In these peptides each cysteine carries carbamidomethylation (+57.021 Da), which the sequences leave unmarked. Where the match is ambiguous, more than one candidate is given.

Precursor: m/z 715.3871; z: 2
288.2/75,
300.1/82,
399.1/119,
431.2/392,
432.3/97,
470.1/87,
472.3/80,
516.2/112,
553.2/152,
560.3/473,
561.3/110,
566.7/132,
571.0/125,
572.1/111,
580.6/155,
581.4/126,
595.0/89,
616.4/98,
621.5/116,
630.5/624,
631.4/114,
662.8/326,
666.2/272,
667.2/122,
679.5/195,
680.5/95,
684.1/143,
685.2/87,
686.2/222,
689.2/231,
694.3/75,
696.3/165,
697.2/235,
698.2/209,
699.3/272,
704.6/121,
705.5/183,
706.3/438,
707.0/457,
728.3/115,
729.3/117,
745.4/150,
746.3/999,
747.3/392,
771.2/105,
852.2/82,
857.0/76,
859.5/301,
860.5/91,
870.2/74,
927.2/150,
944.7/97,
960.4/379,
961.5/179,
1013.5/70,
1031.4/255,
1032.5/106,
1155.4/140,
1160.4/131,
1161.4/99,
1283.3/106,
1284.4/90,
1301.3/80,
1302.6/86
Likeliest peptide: AVVEATLGEERQK
Confidence: high
Other candidates: nothing close
PTMs: none
Chemical formula: C60H104N18O22
Calculated mass: 1428.7573 Da
Precursor mass error: +1.7 ppm
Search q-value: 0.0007
Labelled peaks: 399.1 is b4+; 431.2 is y3+; 432.3 is y3+ M+1; 470.1 is b5+; 516.2 is y9++; 553.2 is b6-H2O+; 560.3 is y4+; 561.3 is y4+ M+1; 630.5 is y11++; 666.2 is b7-H2O+; 667.2 is b7-H2O+ M+1; 689.2 is y5+; 706.3 is precursor-H2O++; 728.3 is y6-H2O+; 729.3 is y6-NH3+; 746.3 is y6+; 747.3 is y6+ M+1; 859.5 is y7+; 860.5 is y7+ M+1; 960.4 is y8+; 961.5 is y8+ M+1; 1013.5 is y9-H2O+; 1031.4 is y9+; 1032.5 is y9+ M+1; 1155.4 is b11+; 1160.4 is y10+; 1161.4 is y10+ M+1

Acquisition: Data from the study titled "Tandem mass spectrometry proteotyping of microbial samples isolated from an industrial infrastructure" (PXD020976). Proteins were proteolysed with trypsin. Mass spectrometer used: LTQ Orbitrap. Expect fragment mass errors of up to 0.5 m/z.